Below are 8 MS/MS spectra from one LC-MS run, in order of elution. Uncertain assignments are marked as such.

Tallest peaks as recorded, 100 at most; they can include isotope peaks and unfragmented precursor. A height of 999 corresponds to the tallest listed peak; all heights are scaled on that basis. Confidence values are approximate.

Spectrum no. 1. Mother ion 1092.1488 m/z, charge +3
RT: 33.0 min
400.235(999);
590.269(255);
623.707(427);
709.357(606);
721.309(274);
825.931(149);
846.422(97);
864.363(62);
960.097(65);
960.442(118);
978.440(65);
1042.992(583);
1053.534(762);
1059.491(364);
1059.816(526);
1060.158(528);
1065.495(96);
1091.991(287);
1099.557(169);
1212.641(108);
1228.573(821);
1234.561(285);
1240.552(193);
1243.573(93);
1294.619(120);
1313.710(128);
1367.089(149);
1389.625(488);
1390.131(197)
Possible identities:
  (+42.01)-AGQPGHMPHGGSS(+79.97)NNLC(+57.02)HTLGPVHPPDPQR | 40%
  (+42.01)-AGQPGHMPHGGS(+79.97)SNNLC(+57.02)HTLGPVHPPDPQR | 40%
  (+42.01)-AGQPGHMPHGGSSNNLC(+57.02)HT(+79.97)LGPVHPPDPQR | 5%
Source protein: Serine/threonine-protein kinase Nek6 (NEK6, Q9HC98)
Identified fragments under the best match: 400.235 = y3, 1228.573 = y23-98(2+), 709.357 = y6, 1060.158 = precursor-98(3+) M+2, 1059.816 = precursor-98(3+) M+1, 1059.491 = precursor-98(3+), 1234.561 = b24-98(2+), 721.309 = b7, 590.269 = b6, 1099.557 = y10, 1313.710 = y12, 1212.641 = y11, 846.422 = y7

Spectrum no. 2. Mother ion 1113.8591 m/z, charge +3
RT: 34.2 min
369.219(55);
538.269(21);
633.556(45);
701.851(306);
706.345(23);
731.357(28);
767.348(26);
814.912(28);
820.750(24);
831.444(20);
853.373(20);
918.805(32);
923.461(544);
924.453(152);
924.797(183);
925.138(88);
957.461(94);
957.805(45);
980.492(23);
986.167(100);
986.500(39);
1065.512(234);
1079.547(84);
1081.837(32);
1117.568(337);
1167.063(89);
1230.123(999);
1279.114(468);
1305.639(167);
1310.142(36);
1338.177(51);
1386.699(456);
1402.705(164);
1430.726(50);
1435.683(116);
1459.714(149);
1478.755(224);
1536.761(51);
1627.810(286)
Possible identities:
  GTEPSPGGTPQPSRPVS(+79.97)PAGPPEGVPEEAQPPR | 25%
  GTEPS(+79.97)PGGTPQPSRPVSPAGPPEGVPEEAQPPR | 20%
  GTEPSPGGT(+79.97)PQPSRPVSPAGPPEGVPEEAQPPR | 5%
  another sequence or form | 50%
Identified fragments under the best match: 923.461 = y8, 701.851 = y13(2+), 1627.810 = y16, 1065.512 = y20-17(2+), 1305.639 = y12, 1402.705 = y13, 1459.714 = y14, 1079.547 = y10, 369.219 = y3

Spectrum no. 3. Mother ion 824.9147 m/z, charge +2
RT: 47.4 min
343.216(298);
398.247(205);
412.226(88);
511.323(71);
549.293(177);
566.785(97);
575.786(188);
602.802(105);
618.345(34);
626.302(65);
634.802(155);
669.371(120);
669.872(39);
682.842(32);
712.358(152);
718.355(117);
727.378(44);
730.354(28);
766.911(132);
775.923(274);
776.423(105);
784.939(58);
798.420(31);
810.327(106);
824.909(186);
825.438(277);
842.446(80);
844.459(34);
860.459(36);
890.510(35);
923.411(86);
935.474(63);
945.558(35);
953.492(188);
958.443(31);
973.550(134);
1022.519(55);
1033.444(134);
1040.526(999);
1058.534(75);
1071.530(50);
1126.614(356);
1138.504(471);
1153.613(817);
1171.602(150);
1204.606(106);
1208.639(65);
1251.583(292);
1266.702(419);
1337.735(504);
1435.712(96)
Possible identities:
  NVALLSQLYHS(+79.97)PAR | 99%
Source protein: ELAV-like protein 1 (ELAVL1, Q15717)
Order not fixed by the main ion series: N1-V2, S6-Q7, Y9-S11, P12-R14
Identified fragments: 1040.526 = y9-98, 1153.613 = y10-98, 1337.735 = y12-98, 1138.504 = y9, 1266.702 = y11-98, 343.216 = y3, 1251.583 = y10, 775.923 = precursor-98(2+), 398.247 = b4, 953.492 = y8-98, 824.909 = precursor(2+), 549.293 = y5-98, 712.358 = y6-98, 1033.444 = y8-18, 669.371 = y12-98(2+), 718.355 = y12(2+), 810.327 = y6, 776.423 = precursor-98(2+) M+1, 1435.712 = y12, 412.226 = y4-98, 923.411 = y7, 511.323 = b5, 1208.639 = b11-98, 626.302 = y10(2+), 669.872 = y12-98(2+) M+1, 682.842 = y11(2+)

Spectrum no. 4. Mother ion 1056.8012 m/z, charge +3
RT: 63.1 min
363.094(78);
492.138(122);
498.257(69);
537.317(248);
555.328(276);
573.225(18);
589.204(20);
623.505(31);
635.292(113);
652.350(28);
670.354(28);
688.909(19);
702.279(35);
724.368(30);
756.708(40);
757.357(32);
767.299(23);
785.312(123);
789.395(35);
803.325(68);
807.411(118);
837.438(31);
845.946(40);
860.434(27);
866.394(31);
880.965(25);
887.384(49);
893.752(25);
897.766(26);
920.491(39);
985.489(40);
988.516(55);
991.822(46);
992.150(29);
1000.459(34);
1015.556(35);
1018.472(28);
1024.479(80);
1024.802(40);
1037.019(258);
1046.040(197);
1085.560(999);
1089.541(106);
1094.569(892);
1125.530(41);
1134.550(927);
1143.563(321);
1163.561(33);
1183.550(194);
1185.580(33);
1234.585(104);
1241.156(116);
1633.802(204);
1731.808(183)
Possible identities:
  SC(+57.02)DEPLTPPPHS(+79.97)PTSMLQLIHDPVS(+79.97)PR | 40%
  SC(+57.02)DEPLT(+79.97)PPPHSPTSMLQLIHDPVS(+79.97)PR | 20%
  SC(+57.02)DEPLT(+79.97)PPPHS(+79.97)PTSMLQLIHDPVSPR | 15%
  SC(+57.02)DEPLTPPPHSPTS(+79.97)MLQLIHDPVS(+79.97)PR | 10%
  another sequence or form | 15%
Identified fragments under the best match: 1134.550 = y20-98(2+), 537.317 = y5-98, 1183.550 = y20(2+), 785.312 = b7-18, 492.138 = b4, 635.292 = y5, 363.094 = b3, 803.325 = b7, 887.384 = y7, 789.395 = y7-98, 1015.556 = y9-98, 702.279 = b6, 1000.459 = y8, 652.350 = y6-98, 589.204 = b5

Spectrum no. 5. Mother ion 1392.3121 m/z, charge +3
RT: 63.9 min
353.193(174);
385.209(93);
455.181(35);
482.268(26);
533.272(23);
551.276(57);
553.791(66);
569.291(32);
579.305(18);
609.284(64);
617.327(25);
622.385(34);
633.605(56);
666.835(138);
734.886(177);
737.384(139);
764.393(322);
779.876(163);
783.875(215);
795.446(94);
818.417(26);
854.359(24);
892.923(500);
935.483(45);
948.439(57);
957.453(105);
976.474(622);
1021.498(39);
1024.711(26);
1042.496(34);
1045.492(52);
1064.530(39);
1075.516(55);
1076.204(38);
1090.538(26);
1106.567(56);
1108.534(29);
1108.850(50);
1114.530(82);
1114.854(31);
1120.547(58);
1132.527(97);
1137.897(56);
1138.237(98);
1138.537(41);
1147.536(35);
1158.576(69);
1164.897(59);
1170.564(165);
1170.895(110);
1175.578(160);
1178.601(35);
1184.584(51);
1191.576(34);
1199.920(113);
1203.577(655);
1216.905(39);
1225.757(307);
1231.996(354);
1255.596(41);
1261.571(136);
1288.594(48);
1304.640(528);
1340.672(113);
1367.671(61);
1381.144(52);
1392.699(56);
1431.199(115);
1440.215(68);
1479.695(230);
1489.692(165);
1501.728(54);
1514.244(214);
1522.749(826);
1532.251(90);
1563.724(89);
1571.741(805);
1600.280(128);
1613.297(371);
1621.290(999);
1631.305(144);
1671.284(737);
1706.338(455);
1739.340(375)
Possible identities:
  LAEAPSPAPTPSPT(+79.97)PVEDLGPQTSTSPGRLS(+79.97)PDFAEELR | 65%
  LAEAPSPAPTPSPTPVEDLGPQTSTS(+79.97)PGRLS(+79.97)PDFAEELR | 10%
  LAEAPSPAPTPS(+79.97)PTPVEDLGPQTSTSPGRLS(+79.97)PDFAEELR | 5%
  another sequence or form | 20%
Identified fragments under the best match: 1571.741 = y29-98(2+), 1671.284 = y30(2+), 976.474 = y8, 1706.338 = y32-98(2+), 764.393 = y6, 1479.695 = y27-98(2+), 783.875 = y13(2+), 734.886 = y13-98(2+), 737.384 = b8, 1431.199 = y26-98(2+), 1340.672 = y25-98(2+), 385.209 = b4, 1158.576 = y10-98, 551.276 = b6-18, 1075.516 = y19-18(2+), 1045.492 = y9-98, 1381.144 = y25-17(2+), 935.483 = b10, 569.291 = b6, 482.268 = b5, 617.327 = y5

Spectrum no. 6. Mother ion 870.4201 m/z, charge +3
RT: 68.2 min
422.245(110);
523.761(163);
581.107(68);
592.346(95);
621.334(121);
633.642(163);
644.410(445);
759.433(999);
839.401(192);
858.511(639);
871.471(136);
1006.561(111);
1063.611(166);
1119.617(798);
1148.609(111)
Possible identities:
  AGAPGPGLGLC(+57.02)SSS(+79.97)PTGGFVDASVLVR | 35%
  AGAPGPGLGLC(+57.02)SS(+79.97)SPTGGFVDASVLVR | 10%
  AGAPGPGLGLC(+57.02)S(+79.97)SSPTGGFVDASVLVR | 5%
  another sequence or form | 50%
Identified fragments under the best match: 759.433 = y7, 1119.617 = y11, 858.511 = y8, 644.410 = y6, 621.334 = b8

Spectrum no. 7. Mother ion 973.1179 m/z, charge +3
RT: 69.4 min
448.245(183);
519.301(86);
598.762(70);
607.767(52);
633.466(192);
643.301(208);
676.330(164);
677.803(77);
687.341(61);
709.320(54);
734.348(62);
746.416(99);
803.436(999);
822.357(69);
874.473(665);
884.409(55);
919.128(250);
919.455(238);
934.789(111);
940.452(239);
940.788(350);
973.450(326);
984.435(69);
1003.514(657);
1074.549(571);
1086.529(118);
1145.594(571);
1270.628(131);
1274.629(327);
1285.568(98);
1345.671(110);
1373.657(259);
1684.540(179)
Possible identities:
  LDSPPPS(+79.97)PITEASEAAEAAEAGNLAVSSR | 45%
  LDS(+79.97)PPPSPITEASEAAEAAEAGNLAVSSR | 40%
  another sequence or form | 15%
Source protein: 182 kDa tankyrase-1-binding protein (TNKS1BP1, Q9C0C2)
Identified fragments under the best match: 803.436 = y8, 874.473 = y9, 1003.514 = y10, 1074.549 = y11, 1145.594 = y12, 940.788 = precursor-98(3+) M+1, 1274.629 = y13, 940.452 = precursor-98(3+), 448.245 = y4, 676.330 = b7-98, 1345.671 = y14, 746.416 = y7, 1285.568 = b12, 984.435 = b9

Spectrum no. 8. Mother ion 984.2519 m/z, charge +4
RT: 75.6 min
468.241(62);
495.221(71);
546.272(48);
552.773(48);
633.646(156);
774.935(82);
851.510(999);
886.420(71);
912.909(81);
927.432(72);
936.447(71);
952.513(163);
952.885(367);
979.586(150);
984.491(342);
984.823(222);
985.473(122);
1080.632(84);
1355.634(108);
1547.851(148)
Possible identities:
  SQLSFLPTEAQAQVSPPPPY(+79.97)PAPQELTQPLLQQPR | 35%
  SQLSFLPTEAQAQVS(+79.97)PPPPYPAPQELTQPLLQQPR | 10%
  S(+79.97)QLSFLPTEAQAQVSPPPPYPAPQELTQPLLQQPR | 5%
  another sequence or form | 50%
Identified fragments under the best match: 851.510 = y7, 979.586 = y8, 1547.851 = y13, 1080.632 = y9

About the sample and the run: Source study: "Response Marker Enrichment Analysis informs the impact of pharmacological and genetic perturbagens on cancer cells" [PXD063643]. Sample organism: Homo sapiens. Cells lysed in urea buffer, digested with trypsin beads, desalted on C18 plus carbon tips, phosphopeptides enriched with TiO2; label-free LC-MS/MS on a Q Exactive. The sample: strain: MV4-11; material: acute myeloid leukaemia cell line cells; health: acute myeloid leukaemia; extract: phosphopeptide enrichment (TiO2). Proteins were digested with trypsin. The mass spectrometer used for acquisition was Q Exactive.